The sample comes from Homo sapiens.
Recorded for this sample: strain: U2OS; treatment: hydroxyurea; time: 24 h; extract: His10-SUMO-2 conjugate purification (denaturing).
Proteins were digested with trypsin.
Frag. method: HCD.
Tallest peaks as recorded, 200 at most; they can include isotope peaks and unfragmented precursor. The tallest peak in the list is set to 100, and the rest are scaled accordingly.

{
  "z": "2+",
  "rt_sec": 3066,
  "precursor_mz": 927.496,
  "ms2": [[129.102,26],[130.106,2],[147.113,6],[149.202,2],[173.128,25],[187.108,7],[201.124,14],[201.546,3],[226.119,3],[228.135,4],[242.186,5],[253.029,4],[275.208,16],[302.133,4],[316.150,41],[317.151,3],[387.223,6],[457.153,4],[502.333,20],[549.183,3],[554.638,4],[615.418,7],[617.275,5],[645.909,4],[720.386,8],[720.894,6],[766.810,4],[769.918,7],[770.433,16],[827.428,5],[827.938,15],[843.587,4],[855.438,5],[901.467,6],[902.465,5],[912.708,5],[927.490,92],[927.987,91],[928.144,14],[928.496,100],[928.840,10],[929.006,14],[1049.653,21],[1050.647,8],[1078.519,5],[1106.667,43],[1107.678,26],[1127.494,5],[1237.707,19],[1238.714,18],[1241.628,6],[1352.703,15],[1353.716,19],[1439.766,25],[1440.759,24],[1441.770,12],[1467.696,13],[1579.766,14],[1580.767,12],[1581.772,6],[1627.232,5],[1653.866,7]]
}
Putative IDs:
- TVDVSDMGPSHIINIKK [99%]
PTMs: none
Elemental formula: C80H136N22O26S
Theoretical neutral mass: 1852.9717 Da
Explained intensity: 78%
Bonds covered: 10 of 16
Protein match: DNA-directed RNA polymerase III subunit RPC4 (POLR3D, P05423)
Location: 126-142
Precursor neutral mass: 1852.977 Da
Fragment assignments: 147.113 = y1; 275.208 = y2; 502.333 = y4; 615.418 = y5; 1049.653 = y9; 1106.667 = y10; 1237.707 = y11; 1439.766 = y13; 720.386 = y13²⁺; 769.918 = y14²⁺; 1653.866 = y15; 827.428 = y15²⁺; 201.124 = b2; 316.150 = b3; 617.275 = b6; 1579.766 = b15; 129.102 = y1-H2O; 173.128 = a2; 927.490 = p²⁺; 187.108 = int. VS; 228.135 = int. IN; 242.186 = int. IK; 302.133 = int. DVS; 130.106 = y1-H2O M+1; 317.151 = b3 M+1; 720.894 = y13²⁺ M+1; 927.987 = p²⁺ M+1; 928.496 = p²⁺ M+2; 1107.678 = y10 M+1; 1238.714 = y11 M+1; 1440.759 = y13 M+1; 1441.770 = y13 M+2; 1580.767 = b15 M+1; 1581.772 = b15 M+2